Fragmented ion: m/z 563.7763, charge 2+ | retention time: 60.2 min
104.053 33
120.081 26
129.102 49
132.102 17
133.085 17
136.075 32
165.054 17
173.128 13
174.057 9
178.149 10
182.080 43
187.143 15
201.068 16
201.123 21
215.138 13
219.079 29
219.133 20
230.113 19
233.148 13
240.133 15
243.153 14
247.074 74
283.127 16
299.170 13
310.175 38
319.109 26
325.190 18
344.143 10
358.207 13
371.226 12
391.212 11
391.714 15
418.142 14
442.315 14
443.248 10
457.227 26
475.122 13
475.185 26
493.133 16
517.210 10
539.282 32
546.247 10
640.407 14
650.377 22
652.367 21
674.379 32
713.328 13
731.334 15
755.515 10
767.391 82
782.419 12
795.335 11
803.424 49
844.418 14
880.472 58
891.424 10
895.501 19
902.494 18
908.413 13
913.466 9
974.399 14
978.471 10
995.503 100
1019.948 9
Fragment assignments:
* 104.053 = immonium M
* 136.075 = immonium Y
* 182.080 = y(1)
* 187.143 = int IT-CO
* 215.138 = int IT
* 219.079 = a(2)
* 230.113 = int TQ
* 247.074 = b(2)
* 310.175 = y(2)
* 344.143 = int DID
* 358.207 = int TQK
* 443.248 = int IDIT
* 457.227 = int DIDI
* 475.185 = b(4)
* 539.282 = y(4)
* 652.367 = y(5)
* 767.391 = y(6)
* 880.472 = y(7)
* 978.471 = y(8)-NH3
* 995.503 = y(8)
First choice: MDIDITQKY
Assignment confidence: high, 99%
PTMs: none | Calculated mass: 1125.5376 Da | Precursor error: +0.4 ppm | Bonds covered: 7 of 8 | Protein: WD repeat-containing protein 62 (WDR62, O43379) | Protein positions: 634-642 | Measured neutral mass: 1125.538 Da | Stretches of unproven order: T6-Q7

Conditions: Conditions of this sample: organism: Homo sapiens infected with Mycobacterium bovis BCG; strain: THP-1; material: macrophage-like cells (PMA-differentiated); treatment: infection with BCG-GFP; extract: HLA class I-bound peptides (W6/32 immunoprecipitation); fraction: pooled odd HPLC fractions. No protease was added before measurement. Data acquired on Orbitrap Fusion Lumos.